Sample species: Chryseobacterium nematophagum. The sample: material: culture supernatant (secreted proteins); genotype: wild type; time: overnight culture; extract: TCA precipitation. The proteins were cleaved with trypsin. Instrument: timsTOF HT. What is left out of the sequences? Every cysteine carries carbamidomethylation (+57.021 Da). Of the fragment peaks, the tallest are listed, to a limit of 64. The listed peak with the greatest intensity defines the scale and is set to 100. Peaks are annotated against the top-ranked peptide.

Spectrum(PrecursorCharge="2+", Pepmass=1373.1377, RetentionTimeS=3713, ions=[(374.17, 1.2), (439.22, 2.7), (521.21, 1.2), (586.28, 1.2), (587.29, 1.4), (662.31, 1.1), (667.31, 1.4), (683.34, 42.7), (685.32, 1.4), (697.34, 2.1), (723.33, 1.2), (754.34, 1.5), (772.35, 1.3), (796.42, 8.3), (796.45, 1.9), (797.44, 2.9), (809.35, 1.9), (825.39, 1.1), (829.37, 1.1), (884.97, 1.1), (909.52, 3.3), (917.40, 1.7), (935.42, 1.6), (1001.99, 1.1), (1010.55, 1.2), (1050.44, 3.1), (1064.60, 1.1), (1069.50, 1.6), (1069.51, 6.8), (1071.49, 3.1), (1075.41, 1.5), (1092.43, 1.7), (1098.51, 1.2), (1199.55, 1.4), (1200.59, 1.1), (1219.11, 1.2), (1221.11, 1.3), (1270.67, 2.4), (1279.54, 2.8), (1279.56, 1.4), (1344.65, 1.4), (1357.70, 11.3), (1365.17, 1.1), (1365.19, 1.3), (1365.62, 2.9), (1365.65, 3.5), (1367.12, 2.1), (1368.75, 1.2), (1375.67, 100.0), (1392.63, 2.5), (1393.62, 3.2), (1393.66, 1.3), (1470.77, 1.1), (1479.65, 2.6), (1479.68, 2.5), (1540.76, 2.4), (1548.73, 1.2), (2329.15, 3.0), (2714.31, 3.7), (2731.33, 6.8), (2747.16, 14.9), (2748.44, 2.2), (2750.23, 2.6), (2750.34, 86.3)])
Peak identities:
* 697.34 = y5
* 825.39 = y6 +Q
* 1069.51 = y8 +PF
* 1540.76 = y12
* 521.21 = b4
* 1092.43 = b9
* 1075.41 = b9-NH3
Match: NFCVNNDDILTLQEPFQLM[Oxidation]FDR
Reliability: 90%
Chemical formula: C120H181N31O39S2
Theoretical neutral mass: 2744.2574 Da
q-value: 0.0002
Residues the ladder does not order: N1-V4, N5-I9, T11-E14, P15-F16, L18-R22